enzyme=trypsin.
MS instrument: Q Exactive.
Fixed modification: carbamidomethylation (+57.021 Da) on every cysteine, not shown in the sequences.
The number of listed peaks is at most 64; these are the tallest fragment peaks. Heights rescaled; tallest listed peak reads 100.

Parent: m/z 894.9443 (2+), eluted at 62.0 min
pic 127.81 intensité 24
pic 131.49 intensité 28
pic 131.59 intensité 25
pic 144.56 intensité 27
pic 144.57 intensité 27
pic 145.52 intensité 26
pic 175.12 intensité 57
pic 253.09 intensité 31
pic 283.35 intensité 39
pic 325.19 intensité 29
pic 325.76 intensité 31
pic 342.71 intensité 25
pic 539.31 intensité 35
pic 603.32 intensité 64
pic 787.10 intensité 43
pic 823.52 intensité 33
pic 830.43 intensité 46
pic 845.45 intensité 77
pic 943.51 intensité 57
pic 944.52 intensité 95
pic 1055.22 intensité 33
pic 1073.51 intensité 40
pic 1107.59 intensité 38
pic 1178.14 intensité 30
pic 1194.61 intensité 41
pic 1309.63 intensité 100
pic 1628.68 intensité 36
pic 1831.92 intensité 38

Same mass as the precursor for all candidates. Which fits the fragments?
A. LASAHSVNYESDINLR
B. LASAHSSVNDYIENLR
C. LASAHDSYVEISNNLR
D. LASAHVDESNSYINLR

C
The b and y ion matches total 2 for A, 2 for B, 7 for C and 2 for D.

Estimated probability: 0.99
Assignments:
y1 175.12
y5 603.32
y7 845.45
y8 944.52
y9 1107.59
y10 1194.61
y11 1309.63
b4-H2O 325.19
int. HD 253.09